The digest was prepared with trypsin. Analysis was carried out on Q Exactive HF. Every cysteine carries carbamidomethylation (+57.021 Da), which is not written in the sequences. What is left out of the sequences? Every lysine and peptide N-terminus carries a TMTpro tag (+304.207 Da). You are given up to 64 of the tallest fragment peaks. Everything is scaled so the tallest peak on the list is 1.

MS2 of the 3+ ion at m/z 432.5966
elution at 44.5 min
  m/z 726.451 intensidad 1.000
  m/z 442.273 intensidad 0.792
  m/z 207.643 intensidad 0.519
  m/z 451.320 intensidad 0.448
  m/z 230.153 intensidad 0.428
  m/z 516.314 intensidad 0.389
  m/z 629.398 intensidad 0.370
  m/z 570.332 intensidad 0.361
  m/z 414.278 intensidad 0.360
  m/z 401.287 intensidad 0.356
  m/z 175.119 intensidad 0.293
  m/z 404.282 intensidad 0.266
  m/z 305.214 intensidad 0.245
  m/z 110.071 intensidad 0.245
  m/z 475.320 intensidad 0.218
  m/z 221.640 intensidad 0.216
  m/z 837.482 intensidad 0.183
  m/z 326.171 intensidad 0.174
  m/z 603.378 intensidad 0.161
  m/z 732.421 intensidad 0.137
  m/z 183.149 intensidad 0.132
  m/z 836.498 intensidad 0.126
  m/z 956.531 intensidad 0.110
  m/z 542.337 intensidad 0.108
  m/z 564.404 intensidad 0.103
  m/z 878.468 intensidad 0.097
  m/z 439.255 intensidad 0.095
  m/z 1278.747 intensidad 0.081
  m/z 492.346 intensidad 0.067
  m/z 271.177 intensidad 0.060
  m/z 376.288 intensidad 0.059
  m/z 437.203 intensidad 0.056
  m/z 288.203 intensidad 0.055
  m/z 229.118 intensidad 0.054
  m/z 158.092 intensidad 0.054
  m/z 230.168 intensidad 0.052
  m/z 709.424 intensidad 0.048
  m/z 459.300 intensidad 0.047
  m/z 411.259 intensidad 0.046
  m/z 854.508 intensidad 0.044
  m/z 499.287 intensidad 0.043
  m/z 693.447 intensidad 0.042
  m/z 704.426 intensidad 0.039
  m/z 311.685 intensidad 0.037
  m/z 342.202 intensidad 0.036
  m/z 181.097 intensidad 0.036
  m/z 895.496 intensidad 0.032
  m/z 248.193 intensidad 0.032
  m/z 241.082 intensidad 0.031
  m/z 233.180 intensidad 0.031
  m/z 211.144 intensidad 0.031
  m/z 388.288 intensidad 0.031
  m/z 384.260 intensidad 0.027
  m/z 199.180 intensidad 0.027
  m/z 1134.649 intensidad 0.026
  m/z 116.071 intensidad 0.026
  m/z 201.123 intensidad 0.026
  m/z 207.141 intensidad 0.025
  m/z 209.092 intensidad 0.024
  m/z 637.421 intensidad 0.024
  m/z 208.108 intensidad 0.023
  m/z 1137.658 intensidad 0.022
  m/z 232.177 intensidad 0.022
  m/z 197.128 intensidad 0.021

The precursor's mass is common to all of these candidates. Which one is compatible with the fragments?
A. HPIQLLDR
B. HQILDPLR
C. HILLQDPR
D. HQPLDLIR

D, HQPLDLIR.

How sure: 99%
Assignments:
175.12,y1
288.20,y2
401.29,y3
516.31,y4
629.40,y5
726.45,y6
854.51,y7
442.27,b1
221.64,b1 2+
570.33,b2
895.50,b5
158.09,y1-NH3
271.18,y2-NH3
384.26,y3-NH3
499.29,y4-NH3
709.42,y6-NH3
836.50,y7-H2O
837.48,y7-NH3
878.47,b5-NH3
414.28,a1
542.34,a2
183.15,internal PL-CO
201.12,internal LD-CO
211.14,internal PL
229.12,internal LD
326.17,internal PLD
342.20,internal LDL
439.26,internal PLDL
110.07,Imm-H
305.21,intact tag